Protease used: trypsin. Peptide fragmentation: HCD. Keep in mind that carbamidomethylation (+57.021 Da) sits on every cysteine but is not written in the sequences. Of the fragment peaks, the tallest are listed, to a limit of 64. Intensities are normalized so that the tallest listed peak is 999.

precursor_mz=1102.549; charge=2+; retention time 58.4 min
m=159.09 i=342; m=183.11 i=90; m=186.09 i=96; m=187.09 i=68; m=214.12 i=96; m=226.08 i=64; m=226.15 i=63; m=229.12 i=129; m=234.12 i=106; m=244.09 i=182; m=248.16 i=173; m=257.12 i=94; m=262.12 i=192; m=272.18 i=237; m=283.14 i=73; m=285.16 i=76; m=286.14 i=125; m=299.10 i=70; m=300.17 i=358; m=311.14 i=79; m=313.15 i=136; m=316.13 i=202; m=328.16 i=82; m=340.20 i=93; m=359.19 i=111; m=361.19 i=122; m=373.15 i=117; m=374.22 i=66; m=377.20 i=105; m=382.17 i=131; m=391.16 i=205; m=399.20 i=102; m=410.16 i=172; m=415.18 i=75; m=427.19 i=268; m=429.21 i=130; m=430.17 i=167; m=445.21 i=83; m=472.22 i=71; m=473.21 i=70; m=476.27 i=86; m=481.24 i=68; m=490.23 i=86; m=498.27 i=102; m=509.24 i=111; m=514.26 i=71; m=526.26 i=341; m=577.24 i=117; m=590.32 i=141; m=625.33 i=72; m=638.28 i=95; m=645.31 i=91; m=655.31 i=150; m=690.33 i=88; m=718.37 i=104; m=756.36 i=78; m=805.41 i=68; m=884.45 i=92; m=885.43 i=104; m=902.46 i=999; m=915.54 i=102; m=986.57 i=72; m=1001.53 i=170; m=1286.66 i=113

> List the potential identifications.
1. IWENFVEGEVVPSGANVETK: firm, 99%

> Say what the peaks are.
159.09	immonium W
248.16	y2
272.18	a2
285.16	int ANV
300.17	b2
313.15	int PSGA
359.19	y3-H2O
361.19	int NFV
373.15	int ENF-H2O
377.20	y3
391.16	int ENF
415.18	int VEGE
429.21	b3
476.27	y4
490.23	int ENFV
526.26	int PSGANV
577.24	int WENF
590.32	y5
690.33	b5
718.37	y7
805.41	y8
884.45	y9-H2O
885.43	y9-NH3
902.46	y9
1001.53	y10
1286.66	y13

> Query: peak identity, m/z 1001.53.
Peak m/z 1001.53 -> y10: the last 10 residues (VPSGANVETK), charge 1+.

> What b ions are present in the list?
b2, b3 and b5.

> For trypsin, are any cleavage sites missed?
The peptide contains none.

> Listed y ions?
y2, y3, y4, y5, y7, y8, y9, y10 and y13.